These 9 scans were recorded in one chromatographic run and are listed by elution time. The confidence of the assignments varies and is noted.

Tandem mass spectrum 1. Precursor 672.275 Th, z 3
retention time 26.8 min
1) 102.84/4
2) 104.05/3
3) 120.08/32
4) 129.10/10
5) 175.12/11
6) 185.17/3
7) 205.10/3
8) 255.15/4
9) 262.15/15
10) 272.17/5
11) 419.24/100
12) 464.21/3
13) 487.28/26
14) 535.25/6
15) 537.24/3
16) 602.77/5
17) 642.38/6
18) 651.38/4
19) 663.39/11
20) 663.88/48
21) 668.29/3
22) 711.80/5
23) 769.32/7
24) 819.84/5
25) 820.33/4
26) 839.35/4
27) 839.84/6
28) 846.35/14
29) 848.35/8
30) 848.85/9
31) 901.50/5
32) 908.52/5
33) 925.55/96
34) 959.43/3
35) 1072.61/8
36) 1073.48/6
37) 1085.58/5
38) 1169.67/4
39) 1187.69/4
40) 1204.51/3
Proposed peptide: GDFGTDSMMNIC[Propionamide]HASDSR
Probability: 0.75
Runners-up: nothing close
Peak assignments: [(175.12, "y1"), (262.15, "y2"), (464.21, "y4"), (535.25, "y5"), (846.35, "y7"), (959.43, "y8"), (1073.48, "y9"), (537.24, "y9++"), (1204.51, "y10"), (602.77, "y10++"), (668.29, "y11++"), (711.80, "y12++"), (769.32, "y13++"), (819.84, "y14++"), (848.35, "y15++"), (839.35, "y15-H2O++"), (839.84, "y15-NH3++"), (104.05, "immonium M"), (120.08, "immonium F"), (848.85, "y15++ iso1")]

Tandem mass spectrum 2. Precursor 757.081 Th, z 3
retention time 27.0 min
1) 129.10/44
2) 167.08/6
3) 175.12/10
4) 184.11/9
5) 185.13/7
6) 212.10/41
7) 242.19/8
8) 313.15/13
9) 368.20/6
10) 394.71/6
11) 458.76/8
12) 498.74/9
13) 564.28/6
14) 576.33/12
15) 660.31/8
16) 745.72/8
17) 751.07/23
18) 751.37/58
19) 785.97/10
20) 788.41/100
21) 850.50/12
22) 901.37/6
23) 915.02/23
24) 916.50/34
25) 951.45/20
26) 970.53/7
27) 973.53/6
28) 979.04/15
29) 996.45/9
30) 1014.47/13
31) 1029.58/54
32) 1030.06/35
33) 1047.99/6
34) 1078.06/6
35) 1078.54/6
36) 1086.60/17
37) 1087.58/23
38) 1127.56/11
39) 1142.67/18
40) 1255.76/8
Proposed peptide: PNTQEETTLILLKPDC[Propionamide]VRK
Probability: 0.70
Runners-up: nothing close
Peak assignments: [(576.33, "y4"), (788.41, "y6"), (394.71, "y6++"), (916.50, "y7"), (458.76, "y7++"), (1029.58, "y8"), (1142.67, "y9"), (1255.76, "y10"), (785.97, "y13++"), (850.50, "y14++"), (915.02, "y15++"), (979.04, "y16++"), (1086.60, "y18++"), (212.10, "b2"), (313.15, "b3"), (1014.47, "b9"), (1127.56, "b10"), (129.10, "y1-H2O"), (970.53, "y16-NH3++"), (1078.06, "y18-NH3++"), (996.45, "b9-H2O"), (184.11, "a2"), (751.07, "p-H2O+++"), (242.19, "internal LK")]

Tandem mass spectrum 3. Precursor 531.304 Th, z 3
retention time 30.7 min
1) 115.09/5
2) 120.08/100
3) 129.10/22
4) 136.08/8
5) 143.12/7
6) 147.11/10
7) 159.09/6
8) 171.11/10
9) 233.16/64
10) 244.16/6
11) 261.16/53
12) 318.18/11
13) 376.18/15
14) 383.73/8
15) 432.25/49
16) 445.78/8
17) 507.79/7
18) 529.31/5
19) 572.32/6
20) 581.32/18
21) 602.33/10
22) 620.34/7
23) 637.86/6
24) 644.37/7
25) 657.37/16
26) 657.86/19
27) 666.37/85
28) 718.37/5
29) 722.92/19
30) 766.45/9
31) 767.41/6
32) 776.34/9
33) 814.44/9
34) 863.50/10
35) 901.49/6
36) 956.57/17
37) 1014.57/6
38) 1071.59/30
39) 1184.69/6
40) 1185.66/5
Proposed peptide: FLGLFGIRPSKNN[Deamidated]K
Probability: 0.55
Runners-up: FLGLFGIRPSKN[Deamidated]NK (prob. 0.45)
Too few site-determining ions to place the modification firmly.
Species: Akkermansia muciniphila
Peak assignments, taking the likeliest candidate: [(147.11, "y1"), (376.18, "y3"), (1014.57, "y9"), (507.79, "y9++"), (581.32, "y10++"), (637.86, "y11++"), (666.37, "y12++"), (722.92, "y13++"), (261.16, "b2"), (318.18, "b3"), (129.10, "y1-H2O"), (572.32, "y10-H2O++"), (657.86, "y12-NH3++"), (1071.59, "b10-NH3"), (657.37, "b12-NH3++"), (233.16, "a2"), (143.12, "internal LG-CO"), (171.11, "internal LG"), (120.08, "immonium F")]

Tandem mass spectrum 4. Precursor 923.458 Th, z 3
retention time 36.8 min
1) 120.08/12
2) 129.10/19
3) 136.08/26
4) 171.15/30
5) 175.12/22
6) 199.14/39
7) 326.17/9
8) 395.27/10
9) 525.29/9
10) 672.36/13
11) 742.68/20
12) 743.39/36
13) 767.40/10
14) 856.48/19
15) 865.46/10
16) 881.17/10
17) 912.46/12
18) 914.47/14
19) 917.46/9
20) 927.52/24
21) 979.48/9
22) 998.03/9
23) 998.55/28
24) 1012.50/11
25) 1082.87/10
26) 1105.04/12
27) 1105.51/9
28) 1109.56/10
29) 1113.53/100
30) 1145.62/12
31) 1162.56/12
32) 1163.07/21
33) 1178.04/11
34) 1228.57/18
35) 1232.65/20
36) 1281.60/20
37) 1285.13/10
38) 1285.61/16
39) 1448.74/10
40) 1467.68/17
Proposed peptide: VVITEPGNTEFLWGDQVDKTTFDR at M+1
Probability: 0.90
Runners-up: nothing close
Formula: C124H187N31O41
Share of listed intensity explained: 46%
Bonds covered: 10 of 23
Species: Akkermansia muciniphila
Peak assignments: [(175.12, "y1"), (767.40, "y6"), (1109.56, "y9"), (1281.60, "y11"), (1467.68, "y12"), (979.48, "y16++"), (1113.53, "y19++"), (1178.04, "y20++"), (1228.57, "y21++"), (1285.13, "y22++"), (199.14, "b2"), (395.27, "b4-H2O"), (171.15, "a2"), (917.46, "p-NH3+++"), (120.08, "immonium F")]

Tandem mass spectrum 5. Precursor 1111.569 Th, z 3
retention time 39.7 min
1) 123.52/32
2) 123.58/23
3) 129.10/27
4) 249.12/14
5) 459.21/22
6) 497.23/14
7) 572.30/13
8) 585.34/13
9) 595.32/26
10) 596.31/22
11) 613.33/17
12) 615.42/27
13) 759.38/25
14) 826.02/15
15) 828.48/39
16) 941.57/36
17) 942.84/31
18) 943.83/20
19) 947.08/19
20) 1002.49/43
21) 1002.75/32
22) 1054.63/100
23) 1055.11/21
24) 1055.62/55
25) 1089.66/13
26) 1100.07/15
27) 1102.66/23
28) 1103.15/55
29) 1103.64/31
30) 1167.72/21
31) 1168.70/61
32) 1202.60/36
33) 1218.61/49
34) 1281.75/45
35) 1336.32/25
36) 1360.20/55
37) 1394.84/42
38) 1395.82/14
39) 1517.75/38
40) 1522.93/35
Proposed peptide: IATGNGVPSDIFKSELGQPTTPEMVDAALSTGK at M+1
Probability: 0.60
Runners-up: nothing close
Peak assignments: [(1218.61, "y12"), (1517.75, "y15"), (759.38, "y15++"), (613.33, "b7"), (129.10, "y1-H2O"), (497.23, "b6-NH3"), (595.32, "b7-H2O"), (596.31, "b7-NH3"), (585.34, "a7")]

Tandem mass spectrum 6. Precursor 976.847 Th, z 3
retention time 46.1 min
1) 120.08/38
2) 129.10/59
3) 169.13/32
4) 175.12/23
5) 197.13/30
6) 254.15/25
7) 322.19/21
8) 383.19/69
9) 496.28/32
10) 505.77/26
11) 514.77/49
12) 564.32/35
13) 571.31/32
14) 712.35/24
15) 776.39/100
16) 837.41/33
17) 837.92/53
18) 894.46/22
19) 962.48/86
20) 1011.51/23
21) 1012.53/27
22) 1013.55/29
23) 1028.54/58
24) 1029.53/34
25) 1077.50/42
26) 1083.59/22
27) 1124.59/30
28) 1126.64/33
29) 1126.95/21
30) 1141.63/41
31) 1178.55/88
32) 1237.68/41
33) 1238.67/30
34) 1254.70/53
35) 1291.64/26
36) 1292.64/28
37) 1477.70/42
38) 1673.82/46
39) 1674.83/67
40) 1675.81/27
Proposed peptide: QLGTKTGGEGVILPVGEITDWPDIEFR at M+1
Probability: 0.90
Runners-up: nothing close
Formula: C132H207N33O42
Share of listed intensity explained: 79%
Bonds covered: 12 of 26
Species: Akkermansia muciniphila
Peak assignments: [(175.12, "y1"), (322.19, "y2"), (564.32, "y4"), (776.39, "y6"), (962.48, "y7"), (1077.50, "y8"), (1178.55, "y9"), (1291.64, "y10"), (1477.70, "y12"), (1673.82, "y14"), (837.41, "y14++"), (1028.54, "b11"), (514.77, "b11++"), (1141.63, "b12"), (571.31, "b12++"), (1254.70, "b13"), (383.19, "b4-NH3"), (1011.51, "b11-NH3"), (505.77, "b11-H2O++"), (1124.59, "b12-NH3"), (1237.68, "b13-NH3"), (169.13, "internal PV-CO"), (197.13, "internal PV"), (254.15, "internal PVG"), (496.28, "internal PVGEI"), (120.08, "immonium F"), (837.92, "y14++ iso1"), (1292.64, "y10 iso1"), (1674.83, "y14 iso1")]

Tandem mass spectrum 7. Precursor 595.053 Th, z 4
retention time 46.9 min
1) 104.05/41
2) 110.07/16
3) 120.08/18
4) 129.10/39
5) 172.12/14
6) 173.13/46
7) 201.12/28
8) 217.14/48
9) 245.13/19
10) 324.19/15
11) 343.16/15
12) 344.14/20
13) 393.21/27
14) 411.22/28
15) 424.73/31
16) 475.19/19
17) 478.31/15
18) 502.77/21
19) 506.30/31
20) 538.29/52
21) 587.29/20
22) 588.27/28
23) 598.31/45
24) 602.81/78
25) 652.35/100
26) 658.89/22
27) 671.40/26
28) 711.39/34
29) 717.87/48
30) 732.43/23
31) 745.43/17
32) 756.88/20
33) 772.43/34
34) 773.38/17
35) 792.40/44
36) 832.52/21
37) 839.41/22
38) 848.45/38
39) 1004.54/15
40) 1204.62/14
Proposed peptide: MIN[Deamidated]DLINQMVEAGVHLGHQTR
Probability: 0.50
Runners-up: MINDLIN[Deamidated]QMVEAGVHLGHQTR (prob. 0.25); MINDLINQMVEAGVHLGHQTR at M+1 (prob. 0.10); MINDLINQ[Deamidated]MVEAGVHLGHQTR (prob. 0.10)
Species: Akkermansia muciniphila
Peak assignments, taking the likeliest candidate: [(598.31, "y5"), (711.39, "y6"), (848.45, "y7"), (424.73, "y7++"), (1004.54, "y9"), (502.77, "y9++"), (538.29, "y10++"), (1204.62, "y11"), (602.81, "y11++"), (652.35, "y12++"), (717.87, "y13++"), (245.13, "b2"), (475.19, "b4"), (588.27, "b5"), (773.38, "y14-NH3++"), (217.14, "a2"), (344.14, "internal IN[Deamidated]D"), (104.05, "immonium M"), (110.07, "immonium H")]

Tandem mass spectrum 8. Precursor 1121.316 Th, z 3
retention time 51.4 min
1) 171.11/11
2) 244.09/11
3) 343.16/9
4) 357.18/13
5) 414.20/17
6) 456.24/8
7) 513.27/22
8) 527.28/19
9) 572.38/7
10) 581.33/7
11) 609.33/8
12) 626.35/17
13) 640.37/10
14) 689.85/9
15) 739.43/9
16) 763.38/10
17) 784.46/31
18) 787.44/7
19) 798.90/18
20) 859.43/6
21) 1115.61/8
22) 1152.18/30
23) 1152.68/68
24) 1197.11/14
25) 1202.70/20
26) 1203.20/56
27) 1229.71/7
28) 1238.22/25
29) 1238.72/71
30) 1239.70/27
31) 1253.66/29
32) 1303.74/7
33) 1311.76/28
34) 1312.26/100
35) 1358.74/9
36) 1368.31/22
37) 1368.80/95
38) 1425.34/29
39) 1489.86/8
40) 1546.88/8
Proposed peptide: VAVNEILFATPAVAAIIREGATQ[Deamidated]KIPDVIVGGK
Probability: 0.35
Runners-up: nothing close
Peak assignments: [(572.38, "y6"), (784.46, "y8"), (1152.68, "y23++"), (1203.20, "y24++"), (1238.72, "y25++"), (1312.26, "y26++"), (1368.80, "y27++"), (1425.34, "y28++"), (1489.86, "y29++"), (1546.88, "y30++"), (171.11, "b2"), (513.27, "b5"), (626.35, "b6"), (739.43, "b7"), (1229.71, "y25-H2O++"), (1303.74, "y26-NH3++"), (609.33, "b6-NH3"), (414.20, "internal AVNE"), (581.33, "internal PDVIVG")]

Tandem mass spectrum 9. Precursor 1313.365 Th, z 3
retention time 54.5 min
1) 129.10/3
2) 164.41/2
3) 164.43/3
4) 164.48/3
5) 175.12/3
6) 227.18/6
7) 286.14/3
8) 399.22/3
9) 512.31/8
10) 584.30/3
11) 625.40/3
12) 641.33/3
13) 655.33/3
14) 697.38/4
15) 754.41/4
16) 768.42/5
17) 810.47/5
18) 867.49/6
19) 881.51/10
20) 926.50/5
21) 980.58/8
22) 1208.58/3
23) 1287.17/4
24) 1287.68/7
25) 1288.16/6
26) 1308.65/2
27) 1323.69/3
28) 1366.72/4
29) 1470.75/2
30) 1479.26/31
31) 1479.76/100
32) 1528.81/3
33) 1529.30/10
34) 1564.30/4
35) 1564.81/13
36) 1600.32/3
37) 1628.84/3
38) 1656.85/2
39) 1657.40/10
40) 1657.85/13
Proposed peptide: IIIGDIGGAAVPESAPIN[Deamidated]AGVVAEDAFRTPEEFASIALR
Probability: 0.30
Runners-up: IIIGDIGGAAVPESAPINAGVVAEDAFRTPEEFASIALR at M+1 (prob. 0.05)
Peak assignments, taking the likeliest candidate: [(175.12, "y1"), (1287.68, "y24++"), (1366.72, "y26++"), (1479.76, "y28++"), (1529.30, "y29++"), (1564.81, "y30++"), (1600.32, "y31++"), (1628.84, "y32++"), (227.18, "b2"), (512.31, "b5"), (625.40, "b6"), (810.47, "b9"), (881.51, "b10"), (980.58, "b11"), (1470.75, "y28-H2O++"), (286.14, "internal IGD"), (399.22, "internal IIGD")]

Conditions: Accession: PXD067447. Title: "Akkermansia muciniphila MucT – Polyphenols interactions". Organism: Akkermansia muciniphila ATCC BAA-835. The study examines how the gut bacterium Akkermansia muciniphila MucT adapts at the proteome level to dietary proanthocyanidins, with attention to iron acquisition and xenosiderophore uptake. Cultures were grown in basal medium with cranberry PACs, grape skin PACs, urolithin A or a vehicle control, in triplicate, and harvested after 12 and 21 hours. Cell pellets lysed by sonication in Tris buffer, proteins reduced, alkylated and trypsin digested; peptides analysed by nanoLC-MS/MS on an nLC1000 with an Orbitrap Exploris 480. Sample conditions: strain: MucT (ATCC BAA-835); material: cells; medium: basal medium; treatment: vehicle control; time: 21 h. Protease for the digest: trypsin. Precursors were fragmented using HCD; instrument: Orbitrap Exploris 480.